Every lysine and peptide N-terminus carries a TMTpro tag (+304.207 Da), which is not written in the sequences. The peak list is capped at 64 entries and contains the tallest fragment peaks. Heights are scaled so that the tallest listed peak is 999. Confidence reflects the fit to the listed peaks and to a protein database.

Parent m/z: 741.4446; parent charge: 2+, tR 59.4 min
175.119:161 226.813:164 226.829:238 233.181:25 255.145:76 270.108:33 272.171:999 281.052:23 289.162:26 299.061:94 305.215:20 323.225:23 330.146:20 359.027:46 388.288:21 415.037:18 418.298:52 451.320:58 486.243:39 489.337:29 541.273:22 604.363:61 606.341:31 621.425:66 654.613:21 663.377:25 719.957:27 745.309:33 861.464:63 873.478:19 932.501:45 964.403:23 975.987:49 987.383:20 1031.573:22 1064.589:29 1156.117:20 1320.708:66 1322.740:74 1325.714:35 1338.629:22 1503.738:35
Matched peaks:
451.320: y1
621.425: y3
1064.589: y8
418.298: b1
489.337: b2
604.363: b3
861.464: b6
932.501: b7
1031.573: b8
305.215: tag ion
Best candidate: LADAADAVK
Posterior probability: 90%
Elemental formula: C53[13C]14H114N12[15N]4O20

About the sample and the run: Proteins were digested with trypsin. Spectrometer: Orbitrap Fusion Lumos.